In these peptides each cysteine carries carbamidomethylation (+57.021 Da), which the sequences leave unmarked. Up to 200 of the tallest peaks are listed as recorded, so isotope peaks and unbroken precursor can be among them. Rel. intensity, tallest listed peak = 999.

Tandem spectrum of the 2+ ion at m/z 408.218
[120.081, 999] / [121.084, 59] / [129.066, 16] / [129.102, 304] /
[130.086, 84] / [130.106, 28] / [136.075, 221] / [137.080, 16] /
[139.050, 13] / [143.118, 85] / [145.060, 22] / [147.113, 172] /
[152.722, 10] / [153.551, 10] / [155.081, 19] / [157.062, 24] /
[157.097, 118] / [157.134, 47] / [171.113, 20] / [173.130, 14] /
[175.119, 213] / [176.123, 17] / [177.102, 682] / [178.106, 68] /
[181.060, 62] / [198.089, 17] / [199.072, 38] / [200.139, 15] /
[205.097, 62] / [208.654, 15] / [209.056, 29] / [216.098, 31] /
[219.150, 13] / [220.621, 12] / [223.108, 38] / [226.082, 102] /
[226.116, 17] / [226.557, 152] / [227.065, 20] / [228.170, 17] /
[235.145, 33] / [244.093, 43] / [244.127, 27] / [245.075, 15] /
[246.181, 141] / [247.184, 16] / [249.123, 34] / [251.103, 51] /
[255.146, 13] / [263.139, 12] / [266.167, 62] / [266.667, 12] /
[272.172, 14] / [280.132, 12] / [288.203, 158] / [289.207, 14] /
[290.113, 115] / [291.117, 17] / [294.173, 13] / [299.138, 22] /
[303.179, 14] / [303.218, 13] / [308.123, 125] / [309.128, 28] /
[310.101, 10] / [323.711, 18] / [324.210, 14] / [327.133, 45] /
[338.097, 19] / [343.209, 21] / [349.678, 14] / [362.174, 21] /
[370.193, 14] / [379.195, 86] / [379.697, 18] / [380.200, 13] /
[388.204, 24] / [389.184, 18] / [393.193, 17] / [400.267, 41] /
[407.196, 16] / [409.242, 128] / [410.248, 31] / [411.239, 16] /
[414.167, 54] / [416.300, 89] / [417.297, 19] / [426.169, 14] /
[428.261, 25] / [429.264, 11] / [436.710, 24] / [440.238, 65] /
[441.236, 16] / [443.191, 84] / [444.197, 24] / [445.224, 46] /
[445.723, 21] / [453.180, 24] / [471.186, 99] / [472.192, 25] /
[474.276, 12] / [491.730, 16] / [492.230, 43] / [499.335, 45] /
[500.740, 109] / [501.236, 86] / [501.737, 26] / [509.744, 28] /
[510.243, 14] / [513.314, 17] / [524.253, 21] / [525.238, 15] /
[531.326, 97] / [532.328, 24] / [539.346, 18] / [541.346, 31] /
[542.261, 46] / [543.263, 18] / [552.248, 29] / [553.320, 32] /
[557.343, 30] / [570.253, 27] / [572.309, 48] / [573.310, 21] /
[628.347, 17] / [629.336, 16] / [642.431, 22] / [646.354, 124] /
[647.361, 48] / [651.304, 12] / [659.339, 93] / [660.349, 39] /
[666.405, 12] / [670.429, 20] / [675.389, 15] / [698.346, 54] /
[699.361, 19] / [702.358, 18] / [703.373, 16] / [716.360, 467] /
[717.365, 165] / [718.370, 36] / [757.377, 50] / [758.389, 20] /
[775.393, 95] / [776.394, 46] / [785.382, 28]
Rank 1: VGSYYVK (confidence 0.98)
Molecular formula: C39H58N8O11
Share of listed intensity explained: 32%
Protein: Uncharacterized protein (Ferpe_0954, H9UC21)
Organism: Fervidobacterium pennivorans
Assignments:
mz,ion
147.113,y_1
246.181,y_2
572.309,y_4
659.339,y_5
716.360,y_6
157.097,b_2
244.127,b_3
570.253,b_5
130.086,y_1-NH3
228.170,y_2-H2O
698.346,y_6-H2O
349.678,y_6-H2O++
226.116,b_3-H2O
389.184,b_4-H2O
552.248,b_5-H2O
129.102,a_2
542.261,a_5
290.113,internal GSY-H2O
308.123,internal GSY
414.167,internal SYY
471.186,internal GSYY
136.075,Imm-Y
130.106,a_2 13C
137.080,Imm-Y 13C
247.184,y_2 13C
291.117,internal GSY-H2O 13C
309.128,internal GSY 13C
472.192,internal GSYY 13C
543.263,a_5 13C
573.310,y_4 13C
660.349,y_5 13C
717.365,y_6 13C
718.370,y_6 13C2

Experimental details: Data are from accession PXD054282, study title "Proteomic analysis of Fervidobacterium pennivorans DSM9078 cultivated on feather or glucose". Source organism: Fervidobacterium pennivorans DSM 9078. Recorded for this sample: strain: DSM 9078; genome: CP003260. Digestion enzyme: trypsin. What were the spectra measured on? Orbitrap Exploris 480.